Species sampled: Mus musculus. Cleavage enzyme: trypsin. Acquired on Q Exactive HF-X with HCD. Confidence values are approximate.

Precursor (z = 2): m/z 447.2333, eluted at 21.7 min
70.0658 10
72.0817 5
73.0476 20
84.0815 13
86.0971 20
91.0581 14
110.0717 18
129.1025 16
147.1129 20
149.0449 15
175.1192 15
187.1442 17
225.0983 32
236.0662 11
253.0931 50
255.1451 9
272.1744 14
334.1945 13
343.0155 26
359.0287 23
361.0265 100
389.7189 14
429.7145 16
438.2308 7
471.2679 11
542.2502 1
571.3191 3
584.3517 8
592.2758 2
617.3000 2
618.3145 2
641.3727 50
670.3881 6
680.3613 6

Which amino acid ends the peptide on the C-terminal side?
Arginine (R)

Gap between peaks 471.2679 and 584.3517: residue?
Taking the difference yields 113.0838, in agreement with leucine or isoleucine (L/I), residue mass 113.0841.

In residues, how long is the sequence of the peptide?
8 residues long.

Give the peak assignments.
70.0658 → immonium P
86.0971 → immonium L/I
110.0717 → immonium H
175.1192 → y1
225.0983 → a2
253.0931 → b2
255.1451 → y2-NH3
272.1744 → y2
389.7189 → y7++
438.2308 → p-H2O++
471.2679 → y4
584.3517 → y5
641.3727 → y6

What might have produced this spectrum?
DHGLQAPR
Estimated confidence: very high

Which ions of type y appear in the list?
y1, y2, y4, y5, y6 and y7.

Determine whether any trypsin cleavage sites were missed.
There are none.

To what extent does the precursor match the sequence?
The m/z should be 447.2330 in theory, so the error is +0.6 ppm.